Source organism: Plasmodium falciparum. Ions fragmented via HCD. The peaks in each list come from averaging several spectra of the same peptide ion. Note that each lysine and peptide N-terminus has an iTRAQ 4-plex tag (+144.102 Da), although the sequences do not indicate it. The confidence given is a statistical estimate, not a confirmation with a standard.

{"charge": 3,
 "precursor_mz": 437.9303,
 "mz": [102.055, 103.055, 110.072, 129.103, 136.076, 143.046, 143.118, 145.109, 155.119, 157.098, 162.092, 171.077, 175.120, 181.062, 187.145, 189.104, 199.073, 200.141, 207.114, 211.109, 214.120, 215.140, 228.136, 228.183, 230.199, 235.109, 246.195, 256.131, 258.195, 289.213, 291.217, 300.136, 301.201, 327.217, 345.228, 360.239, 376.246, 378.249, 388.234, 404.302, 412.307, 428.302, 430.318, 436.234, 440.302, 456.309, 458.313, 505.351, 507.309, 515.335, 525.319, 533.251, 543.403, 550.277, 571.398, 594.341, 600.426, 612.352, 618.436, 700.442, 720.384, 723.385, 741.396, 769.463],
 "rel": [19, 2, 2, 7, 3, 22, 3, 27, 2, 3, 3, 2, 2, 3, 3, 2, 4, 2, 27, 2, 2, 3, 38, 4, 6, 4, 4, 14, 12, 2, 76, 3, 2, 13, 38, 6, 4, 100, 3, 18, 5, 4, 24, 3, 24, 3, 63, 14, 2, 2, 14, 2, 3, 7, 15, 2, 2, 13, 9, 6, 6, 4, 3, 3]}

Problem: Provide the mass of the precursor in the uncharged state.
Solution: 1310.769 Da, where the mass equals 3 times (m/z − 1.00728).

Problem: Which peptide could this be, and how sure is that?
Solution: ISIIESFSK
Posterior probability: 99%
Other contenders: none found

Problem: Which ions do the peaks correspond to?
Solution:
102.055,imm. E
145.109,whole tag
207.114,SF-CO internal
230.199,a1+
235.109,SF internal
258.195,b1+
291.217,y1+
327.217,b2-H2O+
345.228,b2+
360.239,y2-H2O+
378.249,y2+
430.318,a3+
440.302,b3-H2O+
458.313,b3+
507.309,y3-H2O+
525.319,y3+
543.403,a4+
571.398,b4+
594.341,y4-H2O+
612.352,y4+
700.442,b5+
723.385,y5-H2O+
741.396,y5+
769.463,b6-H2O+

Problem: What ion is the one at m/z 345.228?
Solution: Peak at m/z 345.228, assigned b2+: the first 2 residues (IS), charge 1+.